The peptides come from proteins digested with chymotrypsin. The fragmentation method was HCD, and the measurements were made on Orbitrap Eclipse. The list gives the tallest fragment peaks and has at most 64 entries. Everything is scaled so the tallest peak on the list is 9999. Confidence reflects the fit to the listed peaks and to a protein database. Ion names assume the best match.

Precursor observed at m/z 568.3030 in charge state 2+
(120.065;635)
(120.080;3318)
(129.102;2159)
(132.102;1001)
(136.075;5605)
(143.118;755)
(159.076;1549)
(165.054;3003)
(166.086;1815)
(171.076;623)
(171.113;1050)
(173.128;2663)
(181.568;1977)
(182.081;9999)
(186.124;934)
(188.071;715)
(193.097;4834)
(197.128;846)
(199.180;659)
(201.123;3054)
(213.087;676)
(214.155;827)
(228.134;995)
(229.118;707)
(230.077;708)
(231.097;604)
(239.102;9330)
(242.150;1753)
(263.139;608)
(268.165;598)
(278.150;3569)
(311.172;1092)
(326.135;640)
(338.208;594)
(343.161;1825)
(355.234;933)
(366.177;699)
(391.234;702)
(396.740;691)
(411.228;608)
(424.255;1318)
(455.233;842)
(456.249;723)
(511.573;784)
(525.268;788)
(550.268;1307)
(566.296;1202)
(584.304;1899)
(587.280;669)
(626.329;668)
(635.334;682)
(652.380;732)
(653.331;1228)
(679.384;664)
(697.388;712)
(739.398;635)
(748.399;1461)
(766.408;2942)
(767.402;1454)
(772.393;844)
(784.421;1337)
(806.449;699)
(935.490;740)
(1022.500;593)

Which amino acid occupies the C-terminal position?
That is tyrosine (Y).

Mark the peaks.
{"imm. Y": 136.075, "y1": 182.081, "a2": 214.155, "y2": 239.102, "b2": 242.150, "b3-17": 338.208, "int. LND": 343.161, "b3": 355.234, "b5-18": 566.296, "b5": 584.304, "b6": 697.388, "b7-18": 766.408, "b7": 784.421}

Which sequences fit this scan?
1) QLLNDLSIGY (almost certain, 99%)

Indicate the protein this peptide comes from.
Exportin-7 (XPO7, Q9UIA9), residues 615 to 624.

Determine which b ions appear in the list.
b2, b3, b5, b6 and b7.

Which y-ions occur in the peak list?
y1 and y2.